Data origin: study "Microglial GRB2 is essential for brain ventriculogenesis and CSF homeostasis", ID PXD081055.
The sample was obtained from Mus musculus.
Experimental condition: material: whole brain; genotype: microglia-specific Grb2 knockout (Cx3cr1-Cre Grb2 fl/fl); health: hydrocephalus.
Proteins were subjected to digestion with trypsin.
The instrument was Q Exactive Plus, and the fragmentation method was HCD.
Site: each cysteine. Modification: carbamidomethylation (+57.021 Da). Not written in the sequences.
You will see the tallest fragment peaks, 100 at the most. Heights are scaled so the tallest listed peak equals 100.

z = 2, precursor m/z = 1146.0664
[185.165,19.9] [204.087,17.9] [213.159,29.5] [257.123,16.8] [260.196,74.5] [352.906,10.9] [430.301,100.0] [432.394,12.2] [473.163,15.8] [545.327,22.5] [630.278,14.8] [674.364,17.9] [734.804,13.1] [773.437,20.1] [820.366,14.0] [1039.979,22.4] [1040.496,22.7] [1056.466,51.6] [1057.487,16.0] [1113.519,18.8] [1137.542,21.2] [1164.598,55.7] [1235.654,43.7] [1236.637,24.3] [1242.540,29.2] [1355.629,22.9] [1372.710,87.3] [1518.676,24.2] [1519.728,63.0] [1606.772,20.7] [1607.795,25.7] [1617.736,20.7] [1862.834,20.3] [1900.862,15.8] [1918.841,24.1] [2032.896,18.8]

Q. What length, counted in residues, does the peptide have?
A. It has 20 residues.

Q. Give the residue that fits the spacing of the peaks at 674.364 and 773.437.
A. It works out to 99.073, which fits valine (V) (residue mass 99.068).

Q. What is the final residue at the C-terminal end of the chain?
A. Lysine (K)

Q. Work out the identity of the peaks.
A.
185.165,a2
213.159,b2
260.196,y2
430.301,y4
473.163,int(NDDQ)
545.327,y5
674.364,y6
773.437,y7
1039.979,y18 2+
1056.466,b9
1137.542,prec-NH3 2+
1164.598,y10
1235.654,y11
1242.540,b11
1355.629,b12
1372.710,y12
1518.676,b13
1617.736,b14
1900.862,b17-H2O
1918.841,b17

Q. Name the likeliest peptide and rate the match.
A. IVNDDQSFHADLYVEDGLIK
Confidence in the match: secure, 99%

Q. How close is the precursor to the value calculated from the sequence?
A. Error in ppm: +2.8 (calculated m/z 1146.0631).

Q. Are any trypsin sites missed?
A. Missed cleavages: none.